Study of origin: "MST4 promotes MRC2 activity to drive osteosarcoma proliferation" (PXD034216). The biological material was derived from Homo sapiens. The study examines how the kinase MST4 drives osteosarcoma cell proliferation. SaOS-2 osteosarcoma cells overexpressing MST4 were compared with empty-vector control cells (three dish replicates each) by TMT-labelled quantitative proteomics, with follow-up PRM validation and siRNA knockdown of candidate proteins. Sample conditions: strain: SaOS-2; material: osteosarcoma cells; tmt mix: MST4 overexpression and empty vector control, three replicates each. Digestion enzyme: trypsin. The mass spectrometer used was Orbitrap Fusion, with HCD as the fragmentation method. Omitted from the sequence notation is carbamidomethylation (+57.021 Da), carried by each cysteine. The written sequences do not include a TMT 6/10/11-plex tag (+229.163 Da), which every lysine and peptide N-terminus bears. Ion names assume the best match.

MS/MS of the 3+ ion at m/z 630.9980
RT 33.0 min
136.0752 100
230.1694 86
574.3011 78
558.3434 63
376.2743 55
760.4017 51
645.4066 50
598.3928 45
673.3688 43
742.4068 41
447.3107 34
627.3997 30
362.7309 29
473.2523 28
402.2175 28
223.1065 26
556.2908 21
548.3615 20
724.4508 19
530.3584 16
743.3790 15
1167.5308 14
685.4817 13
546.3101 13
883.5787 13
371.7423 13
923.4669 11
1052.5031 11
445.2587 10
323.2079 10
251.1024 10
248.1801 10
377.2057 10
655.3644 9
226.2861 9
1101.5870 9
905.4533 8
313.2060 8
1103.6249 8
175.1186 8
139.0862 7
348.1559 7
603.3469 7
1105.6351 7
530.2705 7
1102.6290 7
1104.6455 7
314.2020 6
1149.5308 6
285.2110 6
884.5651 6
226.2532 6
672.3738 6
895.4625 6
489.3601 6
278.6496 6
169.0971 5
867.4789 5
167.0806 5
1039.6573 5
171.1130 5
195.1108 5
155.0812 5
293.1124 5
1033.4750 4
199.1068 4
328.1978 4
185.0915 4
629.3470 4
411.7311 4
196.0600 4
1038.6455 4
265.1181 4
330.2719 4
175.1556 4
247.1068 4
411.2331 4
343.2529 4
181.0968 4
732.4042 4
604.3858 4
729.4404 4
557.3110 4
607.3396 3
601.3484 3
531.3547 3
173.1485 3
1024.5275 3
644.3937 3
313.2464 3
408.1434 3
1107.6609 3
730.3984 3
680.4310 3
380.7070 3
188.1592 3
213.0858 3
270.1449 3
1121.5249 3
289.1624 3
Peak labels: nothing assigned
Suggested sequence: no confident match
Neutral mass: 1889.972 Da